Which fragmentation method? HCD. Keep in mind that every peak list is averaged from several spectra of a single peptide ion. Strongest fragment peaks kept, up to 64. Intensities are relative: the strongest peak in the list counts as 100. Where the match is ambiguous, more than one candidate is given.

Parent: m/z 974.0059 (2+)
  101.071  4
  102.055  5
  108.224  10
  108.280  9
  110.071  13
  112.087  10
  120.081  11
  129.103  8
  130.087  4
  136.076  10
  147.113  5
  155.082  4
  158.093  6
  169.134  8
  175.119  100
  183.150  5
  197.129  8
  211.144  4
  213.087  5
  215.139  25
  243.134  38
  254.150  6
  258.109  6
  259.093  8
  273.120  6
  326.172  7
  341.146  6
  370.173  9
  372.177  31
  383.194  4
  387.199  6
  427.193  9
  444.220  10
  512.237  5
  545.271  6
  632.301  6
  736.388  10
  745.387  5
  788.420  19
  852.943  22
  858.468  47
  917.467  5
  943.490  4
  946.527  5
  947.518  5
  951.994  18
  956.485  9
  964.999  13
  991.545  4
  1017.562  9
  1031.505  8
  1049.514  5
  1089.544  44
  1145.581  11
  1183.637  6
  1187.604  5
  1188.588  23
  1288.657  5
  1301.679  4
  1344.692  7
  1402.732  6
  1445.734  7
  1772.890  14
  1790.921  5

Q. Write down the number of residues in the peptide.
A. 18 residues long.

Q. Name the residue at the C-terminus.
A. Arginine, i.e. R.

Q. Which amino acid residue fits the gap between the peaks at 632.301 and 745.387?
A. A difference of 113.086 is observed; it matches leucine or isoleucine (L/I), residue mass 113.084.

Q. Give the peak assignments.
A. 175.12 is y1 +R, 387.20 is y3 +PD, 444.22 is y4 +G, 545.27 is y5 +T, 632.30 is y6 +S, 745.39 is y7 +I, 858.47 is y8 +I, 1183.64 is y11 +PID, 852.94 is y16^2, 917.47 is y17^2 +E, 243.13 is b2 +IE, 1089.54 is b10, 1772.89 is b17, 158.09 is y1-NH3, 273.12 is y2-NH3, 370.17 is y3-NH3, 427.19 is y4-NH3, 215.14 is a2, 965.00 is precursor-H2O^2, 155.08 is internal GP, 169.13 is internal VP-CO, 183.15 is internal PI-CO, 197.13 is internal VP, 211.14 is internal PI, 213.09 is internal PD, 254.15 is internal GVP, 326.17 is internal PID, 102.06 is immonium E, 112.09 is immonium R-NH3

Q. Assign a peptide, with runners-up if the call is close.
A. IEELTGVPIDIISTGPDR plus a sodium ion in place of a proton (+21.982 Da), site not determined (99%)

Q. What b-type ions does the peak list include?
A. b2, b10 and b17.

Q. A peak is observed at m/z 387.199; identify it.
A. The signal at m/z 387.199 is annotated y3: the last 3 residues (PDR), charge 1+.